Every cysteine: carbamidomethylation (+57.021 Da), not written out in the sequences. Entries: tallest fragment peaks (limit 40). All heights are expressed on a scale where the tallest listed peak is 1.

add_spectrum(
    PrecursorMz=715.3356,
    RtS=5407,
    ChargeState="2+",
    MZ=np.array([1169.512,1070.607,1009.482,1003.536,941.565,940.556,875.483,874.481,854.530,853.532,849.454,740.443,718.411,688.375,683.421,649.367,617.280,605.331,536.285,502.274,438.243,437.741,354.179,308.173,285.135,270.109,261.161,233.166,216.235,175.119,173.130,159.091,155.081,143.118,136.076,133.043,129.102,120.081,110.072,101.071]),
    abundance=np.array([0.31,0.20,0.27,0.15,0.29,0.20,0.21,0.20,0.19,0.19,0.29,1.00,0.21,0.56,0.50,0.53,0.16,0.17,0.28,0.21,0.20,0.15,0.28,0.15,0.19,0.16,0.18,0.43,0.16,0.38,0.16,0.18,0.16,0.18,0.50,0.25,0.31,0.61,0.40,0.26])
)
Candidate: FLCCMLETVTR
Est. probability: 99%
Mods: only the fixed ones | Theoretical neutral mass: 1428.6564 Da | Precursor error: +0.2 ppm | Explained intensity: 27% | Neutral mass: 1428.657 Da | Order not shown by the fragments: F1-L2, E7-T10
Peak identities: 120.081 [Imm-F], 133.043 [Imm-C(cam)], 175.119 [y(1)], 233.166 [a(2)], 261.161 [b(2)], 605.331 [y(5)], 718.411 [y(6)], 849.454 [y(7)], 1009.482 [y(8)], 1169.512 [y(9)]
Another precursor seems to contribute: GIHVEIPGAQAESLGPLQVAR [z=3] - 308.173 [b(3)], 536.285 [b(5)], 649.367 [b(6)], 683.421 [y(6)], 740.443 [y(7)], 853.532 [y(8)], 874.481 [b(9)], 940.556 [y(9)]

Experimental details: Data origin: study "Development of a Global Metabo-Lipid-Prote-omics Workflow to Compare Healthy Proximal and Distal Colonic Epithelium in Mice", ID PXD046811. The sample under study is from Mus musculus. Digestion enzyme: trypsin. Spectra were acquired by HCD fragmentation; the instrument was Q Exactive HF-X.